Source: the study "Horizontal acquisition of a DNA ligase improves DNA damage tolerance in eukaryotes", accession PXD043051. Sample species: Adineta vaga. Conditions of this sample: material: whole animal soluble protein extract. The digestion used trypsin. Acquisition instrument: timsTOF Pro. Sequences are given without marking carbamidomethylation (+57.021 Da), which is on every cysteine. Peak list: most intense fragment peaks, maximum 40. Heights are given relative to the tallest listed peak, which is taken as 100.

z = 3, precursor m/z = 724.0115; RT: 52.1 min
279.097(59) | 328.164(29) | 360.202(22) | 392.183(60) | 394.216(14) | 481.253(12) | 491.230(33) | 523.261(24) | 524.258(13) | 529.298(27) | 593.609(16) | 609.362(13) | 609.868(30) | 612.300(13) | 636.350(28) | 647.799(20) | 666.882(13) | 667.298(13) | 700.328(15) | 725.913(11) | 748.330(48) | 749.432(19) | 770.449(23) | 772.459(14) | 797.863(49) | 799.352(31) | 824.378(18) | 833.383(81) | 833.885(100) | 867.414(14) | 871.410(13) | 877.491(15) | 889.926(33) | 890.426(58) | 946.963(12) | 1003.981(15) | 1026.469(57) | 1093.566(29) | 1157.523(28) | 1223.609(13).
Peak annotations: [(328.164, "y3 +TAH"), (491.230, "y4 +Y"), (799.352, "y8"), (1026.469, "y11 +GGL"), (1157.523, "y12 +M"), (647.799, "y13^2 +H"), (748.330, "y15^2 +SN"), (797.863, "y16^2 +V"), (833.383, "y17^2 +A"), (889.926, "y18^2 +I"), (1003.981, "y20^2 +DL"), (279.097, "b2 +YD"), (392.183, "b3 +L"), (667.298, "y6-H2O"), (824.378, "y17-H2O^2"), (833.885, "y17^2 isotope"), (890.426, "y18^2 isotope")]
Peptide call: YDLIAVSNHMGGLGGGHYTAH
Match confidence: very high
Mass error: +3.0 ppm
Explained intensity: 64%
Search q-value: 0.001
Specificity: one end was not made by the enzyme